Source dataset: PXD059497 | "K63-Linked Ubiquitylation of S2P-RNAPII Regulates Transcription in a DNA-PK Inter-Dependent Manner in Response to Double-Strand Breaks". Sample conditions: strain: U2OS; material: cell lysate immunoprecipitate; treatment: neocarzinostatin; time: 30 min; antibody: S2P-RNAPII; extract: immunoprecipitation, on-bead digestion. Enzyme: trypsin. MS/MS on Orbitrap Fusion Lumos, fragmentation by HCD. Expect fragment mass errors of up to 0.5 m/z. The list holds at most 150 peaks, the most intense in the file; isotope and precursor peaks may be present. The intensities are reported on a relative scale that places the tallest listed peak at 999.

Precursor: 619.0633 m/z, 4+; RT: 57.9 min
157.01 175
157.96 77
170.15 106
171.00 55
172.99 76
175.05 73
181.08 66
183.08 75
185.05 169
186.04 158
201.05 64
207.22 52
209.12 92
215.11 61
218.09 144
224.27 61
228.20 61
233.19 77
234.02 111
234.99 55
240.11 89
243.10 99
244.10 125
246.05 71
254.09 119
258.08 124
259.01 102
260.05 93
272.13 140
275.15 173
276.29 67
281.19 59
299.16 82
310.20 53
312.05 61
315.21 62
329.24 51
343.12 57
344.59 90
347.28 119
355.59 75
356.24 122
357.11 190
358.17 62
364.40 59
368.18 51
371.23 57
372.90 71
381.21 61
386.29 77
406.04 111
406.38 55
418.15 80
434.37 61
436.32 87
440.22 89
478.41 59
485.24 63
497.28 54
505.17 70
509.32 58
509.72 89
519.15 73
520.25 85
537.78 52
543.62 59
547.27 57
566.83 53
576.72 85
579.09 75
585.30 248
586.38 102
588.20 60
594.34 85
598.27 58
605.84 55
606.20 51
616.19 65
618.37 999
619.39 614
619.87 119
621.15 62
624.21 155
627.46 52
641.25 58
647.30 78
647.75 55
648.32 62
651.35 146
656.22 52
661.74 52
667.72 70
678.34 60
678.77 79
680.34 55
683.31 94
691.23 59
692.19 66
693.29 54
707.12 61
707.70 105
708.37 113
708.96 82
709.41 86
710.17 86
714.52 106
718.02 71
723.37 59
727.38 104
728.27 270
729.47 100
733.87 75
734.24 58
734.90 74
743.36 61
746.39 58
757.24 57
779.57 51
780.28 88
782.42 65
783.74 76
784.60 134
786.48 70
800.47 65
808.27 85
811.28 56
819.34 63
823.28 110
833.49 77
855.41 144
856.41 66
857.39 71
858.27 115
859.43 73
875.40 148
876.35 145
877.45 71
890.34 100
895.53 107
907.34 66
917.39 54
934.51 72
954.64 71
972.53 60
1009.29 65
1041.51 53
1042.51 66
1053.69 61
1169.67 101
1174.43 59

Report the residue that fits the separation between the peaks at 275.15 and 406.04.
They sit 130.89 apart, and that matches methionine (M) (residue mass 131.04).

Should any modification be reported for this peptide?
No, nothing to report.

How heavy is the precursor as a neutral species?
2472.224 Da. Working: subtract the proton mass 1.00728 from the m/z, then multiply by 4.

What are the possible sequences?
SPTGPSNSFLANMGGTVAHKIMQK (99%)

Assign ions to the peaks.
728.27 b8, 157.01 a2, 275.15 y2, 185.05 b2, 875.40 b9, 855.41 y7, 258.08 a3, 708.37 y13++, 406.04 y3, 1169.67 y11, 440.22 b5, 647.30 y5, 857.39 b9-H2O, 954.64 y8, 856.41 y7 iso1, 743.36 y14++, 641.25 b7, 343.12 b4, 1041.51 b11-H2O

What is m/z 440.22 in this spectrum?
You are looking at b5 at m/z 440.22, which corresponds to the first 5 residues (SPTGP), charge 1+.

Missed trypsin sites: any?
Missed after K20; count 1.

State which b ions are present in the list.
b2, b4, b5, b7, b8 and b9.